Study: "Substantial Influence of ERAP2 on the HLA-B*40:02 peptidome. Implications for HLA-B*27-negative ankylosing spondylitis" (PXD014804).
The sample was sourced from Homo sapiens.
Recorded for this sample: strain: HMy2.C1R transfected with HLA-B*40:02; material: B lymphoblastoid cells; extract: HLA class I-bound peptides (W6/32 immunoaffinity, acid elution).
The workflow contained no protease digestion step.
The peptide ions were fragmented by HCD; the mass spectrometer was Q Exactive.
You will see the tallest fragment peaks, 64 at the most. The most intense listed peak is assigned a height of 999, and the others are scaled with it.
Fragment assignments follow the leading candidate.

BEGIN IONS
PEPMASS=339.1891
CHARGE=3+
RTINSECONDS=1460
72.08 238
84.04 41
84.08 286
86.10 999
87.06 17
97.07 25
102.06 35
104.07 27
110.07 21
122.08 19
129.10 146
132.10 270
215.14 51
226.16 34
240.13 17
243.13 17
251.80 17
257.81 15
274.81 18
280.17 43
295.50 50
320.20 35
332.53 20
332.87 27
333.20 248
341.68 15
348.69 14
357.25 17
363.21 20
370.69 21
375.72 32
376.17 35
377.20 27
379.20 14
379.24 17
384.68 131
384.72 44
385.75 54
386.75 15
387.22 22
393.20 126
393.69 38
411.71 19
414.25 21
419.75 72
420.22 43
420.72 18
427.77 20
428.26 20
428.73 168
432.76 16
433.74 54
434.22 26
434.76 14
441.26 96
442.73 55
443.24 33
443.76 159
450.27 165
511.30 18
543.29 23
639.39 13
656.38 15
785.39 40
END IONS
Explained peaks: 72.08 imm V | 84.04 imm E-H2O | 84.08 imm K-NH3 | 86.10 imm L/I | 87.06 imm N | 102.06 imm E | 132.10 y1+ | 240.13 b2-H2O+ | 384.68 b6-NH3++ | 393.20 b6++ | 414.25 b3+ | 434.22 b7-NH3++ | 442.73 b7++ | 543.29 b4+ | 785.39 b6+
Possible peptides:
1. KEREQNVL (0.98)
Formula: C42H74N14O15; Calculated monoisotopic mass: 1014.5458 Da; Share of listed intensity explained: 52%; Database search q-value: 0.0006; Stretches of unproven order: K1-R3, Q5-N6